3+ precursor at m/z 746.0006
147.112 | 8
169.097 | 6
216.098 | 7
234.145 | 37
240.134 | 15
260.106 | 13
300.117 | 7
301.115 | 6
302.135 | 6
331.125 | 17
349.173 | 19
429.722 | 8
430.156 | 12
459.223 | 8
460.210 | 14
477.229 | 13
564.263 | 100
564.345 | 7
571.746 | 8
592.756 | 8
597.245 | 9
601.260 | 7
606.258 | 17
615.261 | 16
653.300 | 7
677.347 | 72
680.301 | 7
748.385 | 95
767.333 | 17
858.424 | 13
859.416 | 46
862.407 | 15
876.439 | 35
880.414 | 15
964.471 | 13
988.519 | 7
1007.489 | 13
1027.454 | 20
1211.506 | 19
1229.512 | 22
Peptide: GDQEIHSLM(ox)DSMQAISQDSK [0.99]
Modifications: oxidation on M9 | Theoretical neutral mass: 2234.9784 Da | Precursor mass error: +0.7 ppm | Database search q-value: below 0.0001 | Neutral mass: 2234.980 Da
Explained peaks:
- 147.112: y1
- 216.098: int SQ
- 234.145: y2
- 260.106: int MQ
- 301.115: b3
- 331.125: int SQD
- 349.173: y3
- 429.722: y8-H2O^2
- 430.156: b4
- 459.223: y4-H2O
- 460.210: y4-NH3
- 477.229: y4
- 564.263: y5
- 571.746: b10^2
- 606.258: b11-H2O^2
- 615.261: b11^2
- 677.347: y6
- 680.301: b6
- 748.385: y7
- 767.333: b7
- 858.424: y8-H2O
- 859.416: y8-NH3
- 862.407: b8-H2O
- 876.439: y8
- 880.414: b8
- 1007.489: y9
- 1027.454: b9
- 1211.506: b11-H2O
- 1229.512: b11

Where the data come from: Experimental condition: organism: Bdellovibrio bacteriovorus; material: cells; extract: whole cell extract; method: Q Exactive, HCD, 120 min gradient. Digestion protease: trypsin. The spectra were recorded with HCD fragmentation.